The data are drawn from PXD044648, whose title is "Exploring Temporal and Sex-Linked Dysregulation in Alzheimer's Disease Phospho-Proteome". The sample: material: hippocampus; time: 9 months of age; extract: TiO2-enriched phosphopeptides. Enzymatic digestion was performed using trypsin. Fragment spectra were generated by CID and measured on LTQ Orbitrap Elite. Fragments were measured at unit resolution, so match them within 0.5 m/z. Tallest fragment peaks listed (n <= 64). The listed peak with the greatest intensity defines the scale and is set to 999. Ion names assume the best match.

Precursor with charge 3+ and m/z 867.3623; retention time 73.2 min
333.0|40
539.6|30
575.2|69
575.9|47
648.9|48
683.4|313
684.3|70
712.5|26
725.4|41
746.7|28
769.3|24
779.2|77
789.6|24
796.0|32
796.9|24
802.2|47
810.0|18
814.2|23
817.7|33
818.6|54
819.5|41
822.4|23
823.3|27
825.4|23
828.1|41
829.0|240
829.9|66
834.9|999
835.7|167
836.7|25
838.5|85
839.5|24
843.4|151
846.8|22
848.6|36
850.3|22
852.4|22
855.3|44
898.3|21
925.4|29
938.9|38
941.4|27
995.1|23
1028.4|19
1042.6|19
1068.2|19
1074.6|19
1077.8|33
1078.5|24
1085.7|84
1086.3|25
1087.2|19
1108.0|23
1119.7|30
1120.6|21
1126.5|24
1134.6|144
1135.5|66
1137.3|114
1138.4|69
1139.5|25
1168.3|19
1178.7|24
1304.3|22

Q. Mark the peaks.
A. y(2) = 333.0 | b(11)^2 = 648.9 | b(12)-98^2 = 683.4 | b(6) = 725.4 | b(14)-98^2 = 789.6 | y(20)^3 = 829.0 | parent-98^3 = 834.9 | b(14)^2 or y(6) = 838.5 | y(7) = 925.4 | b(8) = 941.4 | b(19)-98^2 = 1085.7 | b(19)^2 = 1134.6 | y(9) = 1137.3 | y(9)+i = 1138.4 | b(20)-98^2 = 1178.7 | y(10) = 1304.3

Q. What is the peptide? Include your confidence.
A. DLQRPDSEHAFS(ph)PDSENFDWK (confident, 98%)

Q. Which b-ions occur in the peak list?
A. b6, b8, b11 and b19.

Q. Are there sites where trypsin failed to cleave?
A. Missed sites: 0.

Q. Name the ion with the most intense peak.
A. Ion parent-98^3 is the peak at m/z 834.9: the whole peptide after loss of phosphoric acid.